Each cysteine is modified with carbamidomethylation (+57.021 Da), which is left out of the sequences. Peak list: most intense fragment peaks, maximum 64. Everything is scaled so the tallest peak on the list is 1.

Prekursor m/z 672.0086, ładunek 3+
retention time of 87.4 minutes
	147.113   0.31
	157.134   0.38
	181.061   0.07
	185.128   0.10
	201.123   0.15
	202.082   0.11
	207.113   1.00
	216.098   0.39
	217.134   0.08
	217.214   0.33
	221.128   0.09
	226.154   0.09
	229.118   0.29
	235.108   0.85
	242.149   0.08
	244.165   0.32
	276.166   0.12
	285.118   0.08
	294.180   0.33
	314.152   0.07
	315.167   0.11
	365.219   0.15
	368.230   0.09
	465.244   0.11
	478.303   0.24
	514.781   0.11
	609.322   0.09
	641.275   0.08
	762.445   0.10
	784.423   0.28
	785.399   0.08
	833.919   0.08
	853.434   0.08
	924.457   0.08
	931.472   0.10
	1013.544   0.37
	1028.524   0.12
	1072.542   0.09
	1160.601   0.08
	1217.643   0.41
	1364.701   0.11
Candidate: YAISNTFGFGGHNAVLAFK (confidence 99%)
Chemical formula: C95H136N24O25
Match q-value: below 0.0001
Protein match: 3-oxoacyl-[acyl-carrier-protein] synthase 2 (fabF, A0AAX1K2D4)
Peak labels: 207.11 a2; 235.11 b2; 1217.64 y12; 216.10 int(NT); 157.13 int(AI-CO); 1013.54 y10; 294.18 y2; 147.11 y1; 478.30 y4; 365.22 y3; 201.12 int(IS); 202.08 int(SN); 1364.70 y13; 315.17 int(ISN); 762.45 y7; 185.13 int(AI); 609.32 y12^2; 1160.60 y11; 833.92 y16^2

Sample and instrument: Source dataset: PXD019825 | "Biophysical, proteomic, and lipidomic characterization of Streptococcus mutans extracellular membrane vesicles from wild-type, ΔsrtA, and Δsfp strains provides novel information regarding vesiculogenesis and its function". The origin of the sample is Streptococcus mutans serotype C. Protease used: trypsin. Mass spectrometer: Q Exactive HF.